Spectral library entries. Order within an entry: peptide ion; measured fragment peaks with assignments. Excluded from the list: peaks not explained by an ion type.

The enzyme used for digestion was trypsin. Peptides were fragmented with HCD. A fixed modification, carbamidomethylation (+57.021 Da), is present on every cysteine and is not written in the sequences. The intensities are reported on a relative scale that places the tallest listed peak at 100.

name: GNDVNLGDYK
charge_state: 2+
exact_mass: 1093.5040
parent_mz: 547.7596
mz: [84.081, 86.097, 87.056, 88.040, 129.102, 130.086, 136.076, 147.113, 155.045, 172.071, 270.072, 286.139, 287.098, 292.165, 310.176, 329.146, 400.179, 425.201, 482.224, 595.305, 692.323, 709.350]
relInt: [47, 100, 9, 8, 49, 15, 33, 28, 16, 24, 11, 7, 19, 4, 29, 5, 4, 4, 13, 7, 5, 10]
annotation: ["K-NH3 immonium", "L/I immonium", "N immonium", "D immonium", "y1-H2O", "y1-NH3", "Y immonium", "y1", "b2-NH3", "b2", "b3-NH3", "LGD internal", "b3", "y2-H2O", "y2", "NDV internal", "NLGD internal", "y3", "y4", "y5", "y6-NH3", "y6"]
Conf.: very strong

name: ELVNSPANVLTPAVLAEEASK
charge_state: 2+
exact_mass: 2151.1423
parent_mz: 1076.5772
mz: [169.097, 185.129, 186.124, 201.088, 202.083, 213.160, 214.119, 215.140, 225.124, 234.146, 238.119, 243.134, 256.130, 268.166, 270.145, 283.141, 301.151, 305.182, 324.193, 330.130, 342.207, 369.216, 370.174, 381.251, 382.210, 416.219, 434.226, 452.288, 495.293, 525.268, 543.285, 545.263, 563.270, 581.334, 634.306, 747.391, 846.462, 924.492, 1014.550, 1115.596, 1116.600, 1609.885]
relInt: [63, 9, 28, 14, 61, 11, 48, 100, 21, 29, 16, 80, 17, 51, 17, 87, 18, 18, 20, 15, 12, 13, 14, 25, 60, 12, 21, 14, 10, 14, 9, 11, 23, 10, 34, 36, 13, 9, 71, 23, 25, 12]
annotation: ["PA internal", "LA internal", "VN-CO internal", "AE internal", "NS internal", "LV internal", "VN internal", "a2", "b2-H2O", "y2", "SPA-H2O internal", "b2", "SPA internal", "PAV internal", "TPA internal", "PAN internal", "VNS internal", "y3", "b3-H2O", "AEE internal", "b3", "TPAV internal", "NSPA internal", "PAVL internal", "PANV internal", "y4-H2O", "y4", "PAVLA internal", "PANVL internal", "b5-H2O", "b5", "y5-H2O", "y5", "PAVLAE internal", "y6", "y7", "y8", "b9", "y10", "y11", "y11+i", "y16"]
Conf.: very strong